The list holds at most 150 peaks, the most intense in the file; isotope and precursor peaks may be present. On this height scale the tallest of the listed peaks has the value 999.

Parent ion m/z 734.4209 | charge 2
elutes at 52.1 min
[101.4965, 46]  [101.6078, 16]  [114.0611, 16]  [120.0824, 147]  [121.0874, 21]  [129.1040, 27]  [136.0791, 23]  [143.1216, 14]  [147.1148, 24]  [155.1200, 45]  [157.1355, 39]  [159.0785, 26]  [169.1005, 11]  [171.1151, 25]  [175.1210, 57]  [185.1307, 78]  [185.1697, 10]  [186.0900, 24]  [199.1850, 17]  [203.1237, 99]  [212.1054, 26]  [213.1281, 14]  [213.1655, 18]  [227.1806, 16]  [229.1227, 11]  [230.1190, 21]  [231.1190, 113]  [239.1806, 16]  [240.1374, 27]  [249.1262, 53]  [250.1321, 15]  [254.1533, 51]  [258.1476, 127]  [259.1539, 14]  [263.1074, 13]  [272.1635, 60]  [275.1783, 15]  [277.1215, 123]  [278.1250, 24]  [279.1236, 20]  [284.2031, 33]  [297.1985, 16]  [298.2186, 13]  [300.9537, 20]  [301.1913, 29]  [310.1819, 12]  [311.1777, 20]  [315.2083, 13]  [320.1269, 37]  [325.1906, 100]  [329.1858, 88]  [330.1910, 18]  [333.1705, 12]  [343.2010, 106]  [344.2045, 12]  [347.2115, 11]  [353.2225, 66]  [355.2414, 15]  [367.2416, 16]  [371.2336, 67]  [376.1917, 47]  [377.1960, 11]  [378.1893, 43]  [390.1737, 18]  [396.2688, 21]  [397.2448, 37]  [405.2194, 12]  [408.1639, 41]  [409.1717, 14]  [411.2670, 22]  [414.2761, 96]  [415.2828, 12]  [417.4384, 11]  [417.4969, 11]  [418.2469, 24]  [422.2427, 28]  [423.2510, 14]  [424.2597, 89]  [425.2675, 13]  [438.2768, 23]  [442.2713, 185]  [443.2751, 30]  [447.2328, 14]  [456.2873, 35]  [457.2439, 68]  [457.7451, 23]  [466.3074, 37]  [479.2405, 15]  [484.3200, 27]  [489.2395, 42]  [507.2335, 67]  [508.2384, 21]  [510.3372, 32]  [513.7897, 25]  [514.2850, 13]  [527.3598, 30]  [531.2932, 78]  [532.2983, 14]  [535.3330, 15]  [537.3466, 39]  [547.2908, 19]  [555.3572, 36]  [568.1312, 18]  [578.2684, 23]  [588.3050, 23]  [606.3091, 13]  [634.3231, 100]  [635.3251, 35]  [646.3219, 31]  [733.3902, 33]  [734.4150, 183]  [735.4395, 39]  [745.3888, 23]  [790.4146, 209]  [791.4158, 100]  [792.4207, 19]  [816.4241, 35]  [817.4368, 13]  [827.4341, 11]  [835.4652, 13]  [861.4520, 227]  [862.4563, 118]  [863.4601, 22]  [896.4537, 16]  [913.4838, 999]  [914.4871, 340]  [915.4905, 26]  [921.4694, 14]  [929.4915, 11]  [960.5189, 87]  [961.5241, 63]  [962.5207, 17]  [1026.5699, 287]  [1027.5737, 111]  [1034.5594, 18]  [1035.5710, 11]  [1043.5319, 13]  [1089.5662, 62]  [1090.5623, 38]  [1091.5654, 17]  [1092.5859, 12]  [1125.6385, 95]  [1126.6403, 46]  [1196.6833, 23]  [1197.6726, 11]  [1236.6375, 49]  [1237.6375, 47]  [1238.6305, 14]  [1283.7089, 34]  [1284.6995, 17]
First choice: LASAVLPAVDNLER
Estimated confidence: 0.99
Modifications: none
Calculated mass: 1466.8093 Da
Precursor mass error: +12.2 ppm
Matched intensity: 53%
Bonds covered: 10 of 13
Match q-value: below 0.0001
Order not fixed by the main ion series: L1-A2, N11-E13
Assigned peaks:
* 913.4838 = y8
* 914.4871 = y8+i
* 1026.5699 = y9
* 442.2713 = b5
* 734.4150 = precursor^2
* 258.1476 = SAV internal
* 1027.5737 = y9+i
* 343.2010 = b4
* 325.1906 = b4-H2O
* 414.2761 = a5
* 1125.6385 = y10
* 424.2597 = b5-H2O
* 329.1858 = ASAV internal
* 531.2932 = y4
* 185.1307 = b2
* 457.2439 = y8^2
* 371.2336 = SAVL internal
* 272.1635 = b3
* 175.1210 = y1
* 254.1533 = b3-H2O
* 1126.6403 = y10+i
* 157.1355 = a2
* 537.3466 = b6-H2O
* 555.3572 = b6
* 816.4241 = y7
* 1283.7089 = y12
* 646.3219 = y5
* 527.3598 = a6
* 443.2751 = b5+i
* 240.1374 = SAV-H2O internal
* 915.4905 = y8+2i
* 159.0785 = AS internal
* 513.7897 = y9^2
* 171.1151 = AV internal
* 745.3888 = y6
* 1196.6833 = y11
* 457.7451 = y8^2+i
* 1034.5594 = b11-NH3
* 330.1910 = ASAV internal+i
* 896.4537 = y8-NH3
* 259.1539 = SAV internal+i
* 532.2983 = y4+i
* 315.2083 = a4
* 415.2828 = a5+i
* 344.2045 = b4+i
* 169.1005 = PA internal
* 1035.5710 = b11-NH3+i
Probably mixed in: VMFEVAGVSEATAR/2 at m/z 733.88, with b2 231.1190, b3 378.1893, y4 418.2469, b4 507.2335, y5 547.2908, y6 634.3231, y7 733.3902, y8 790.4146, y9 861.4520, y10 960.5189, y11 1089.5662, y12 1236.6375

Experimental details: Sample conditions: material: bacterial cells; medium: meat simulation medium; time: exponential growth phase. The digestion used trypsin. Instrument: Q Exactive HF-X; fragmentation: HCD.